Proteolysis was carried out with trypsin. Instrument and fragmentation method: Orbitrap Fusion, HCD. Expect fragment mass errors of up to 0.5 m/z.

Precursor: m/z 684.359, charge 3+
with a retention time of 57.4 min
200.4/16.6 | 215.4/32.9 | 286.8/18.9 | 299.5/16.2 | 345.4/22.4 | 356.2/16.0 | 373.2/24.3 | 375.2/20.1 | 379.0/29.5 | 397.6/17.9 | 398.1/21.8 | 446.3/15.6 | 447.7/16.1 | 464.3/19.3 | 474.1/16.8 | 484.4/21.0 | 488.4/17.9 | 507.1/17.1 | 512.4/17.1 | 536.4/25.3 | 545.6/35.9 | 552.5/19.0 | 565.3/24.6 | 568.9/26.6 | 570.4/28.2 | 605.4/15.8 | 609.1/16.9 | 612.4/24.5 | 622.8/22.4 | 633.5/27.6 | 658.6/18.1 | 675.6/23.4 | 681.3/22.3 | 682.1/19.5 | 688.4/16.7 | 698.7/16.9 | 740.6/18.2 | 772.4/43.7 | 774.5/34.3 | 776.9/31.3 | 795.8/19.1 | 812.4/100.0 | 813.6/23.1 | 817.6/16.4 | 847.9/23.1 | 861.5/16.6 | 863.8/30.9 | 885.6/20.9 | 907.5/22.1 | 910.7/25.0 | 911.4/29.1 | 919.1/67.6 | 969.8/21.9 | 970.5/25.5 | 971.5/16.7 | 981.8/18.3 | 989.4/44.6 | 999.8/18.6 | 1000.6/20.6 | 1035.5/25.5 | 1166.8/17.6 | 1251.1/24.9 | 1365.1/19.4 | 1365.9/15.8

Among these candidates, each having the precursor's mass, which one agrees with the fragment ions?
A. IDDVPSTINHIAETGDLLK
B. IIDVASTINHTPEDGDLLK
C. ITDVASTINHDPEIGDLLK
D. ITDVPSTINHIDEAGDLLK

It's C: ITDVASTINHDPEIGDLLK. Matched b and y ion counts: 5 for A, 6 for B, 14 for C and 9 for D.

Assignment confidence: secure
Peak annotations: 215.4 (b2) | 488.4 (y4) | 545.6 (y5) | 568.9 (y10 2+ or y16-H2O 3+) | 658.6 (y6) | 688.4 (b7 or b13-H2O 2+) | 812.4 (y15 2+) | 919.1 (y17 2+) | 969.8 (y18 2+) | 999.8 (y9)